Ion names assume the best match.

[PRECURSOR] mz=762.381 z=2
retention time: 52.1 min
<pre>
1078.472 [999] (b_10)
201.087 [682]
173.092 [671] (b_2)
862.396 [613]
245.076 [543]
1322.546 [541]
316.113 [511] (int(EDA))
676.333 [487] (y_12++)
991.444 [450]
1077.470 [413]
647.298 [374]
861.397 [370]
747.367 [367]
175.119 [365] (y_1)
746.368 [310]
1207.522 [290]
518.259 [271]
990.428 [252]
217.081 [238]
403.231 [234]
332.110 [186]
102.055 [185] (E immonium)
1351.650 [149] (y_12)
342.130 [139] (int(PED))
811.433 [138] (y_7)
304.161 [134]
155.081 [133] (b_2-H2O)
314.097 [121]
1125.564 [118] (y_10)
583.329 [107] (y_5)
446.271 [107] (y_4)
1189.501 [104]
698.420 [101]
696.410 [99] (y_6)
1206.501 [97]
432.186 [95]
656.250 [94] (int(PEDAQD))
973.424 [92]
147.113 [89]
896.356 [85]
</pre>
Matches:
- ATPEDAQDIHASIR (high, 99%)
Mods: none
Formula: C63H102N20O24
Explained intensity: 38%
Bonds covered: 7 of 13
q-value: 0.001
Residues the ladder does not order: A1-T2, P3-E4, D5-Q7, A11-I13

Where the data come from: Digestion was done with trypsin. Tandem mass spectra were obtained by HCD.